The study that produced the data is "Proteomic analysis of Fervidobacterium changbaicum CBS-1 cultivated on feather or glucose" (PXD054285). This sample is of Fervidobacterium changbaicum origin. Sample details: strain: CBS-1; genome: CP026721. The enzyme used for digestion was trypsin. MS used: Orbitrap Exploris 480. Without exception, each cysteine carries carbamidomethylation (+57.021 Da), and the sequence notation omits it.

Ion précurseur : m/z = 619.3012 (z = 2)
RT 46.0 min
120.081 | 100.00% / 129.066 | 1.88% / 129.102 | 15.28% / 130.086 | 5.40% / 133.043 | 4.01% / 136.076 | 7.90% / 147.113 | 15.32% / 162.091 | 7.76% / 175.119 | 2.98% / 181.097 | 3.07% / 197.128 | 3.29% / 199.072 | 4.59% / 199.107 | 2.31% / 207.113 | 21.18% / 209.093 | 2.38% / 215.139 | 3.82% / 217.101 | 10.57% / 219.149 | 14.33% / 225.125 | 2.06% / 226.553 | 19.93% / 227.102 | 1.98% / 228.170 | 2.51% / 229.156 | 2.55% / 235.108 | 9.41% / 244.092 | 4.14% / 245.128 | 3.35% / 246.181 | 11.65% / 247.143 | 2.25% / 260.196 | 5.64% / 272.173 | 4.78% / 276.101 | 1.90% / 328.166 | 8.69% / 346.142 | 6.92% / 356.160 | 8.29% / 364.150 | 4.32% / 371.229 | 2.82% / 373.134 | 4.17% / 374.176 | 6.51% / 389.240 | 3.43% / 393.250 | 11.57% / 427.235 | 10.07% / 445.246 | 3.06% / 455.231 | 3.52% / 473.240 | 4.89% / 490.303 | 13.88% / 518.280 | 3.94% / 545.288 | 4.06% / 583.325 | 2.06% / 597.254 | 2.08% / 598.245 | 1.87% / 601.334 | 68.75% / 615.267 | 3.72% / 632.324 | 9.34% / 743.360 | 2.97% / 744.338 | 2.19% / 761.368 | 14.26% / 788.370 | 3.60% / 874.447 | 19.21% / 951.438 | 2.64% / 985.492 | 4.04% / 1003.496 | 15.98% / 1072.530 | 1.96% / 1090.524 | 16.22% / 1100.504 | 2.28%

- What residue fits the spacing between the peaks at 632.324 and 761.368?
  Difference 129.044, in line with glutamate (E) (residue mass 129.043).

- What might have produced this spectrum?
  FSELENEELK
Confidence in the match: 99%

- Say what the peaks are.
  120.081 imm(F) | 129.102 y1-H2O | 130.086 y1-NH3 | 147.113 y1 | 207.113 a2 | 235.108 b2 | 244.092 int. EN | 260.196 y2 | 346.142 b3-H2O | 364.150 b3 | 371.229 y3-H2O | 373.134 int. ENE | 389.240 y3 | 518.280 y4 | 632.324 y5 | 743.360 y6-H2O | 744.338 y6-NH3 | 761.368 y6 | 874.447 y7 | 985.492 y8-H2O | 1003.496 y8 | 1090.524 y9

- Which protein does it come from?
  M48 family peptidase (CBS1_05955, A0ABX5QSA5), residues 203 to 212.

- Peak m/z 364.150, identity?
  m/z 364.150 = b3; the first 3 residues (FSE), charge 1+.

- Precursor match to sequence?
  Since the calculated m/z is 619.3010, the error works out to +0.4 ppm.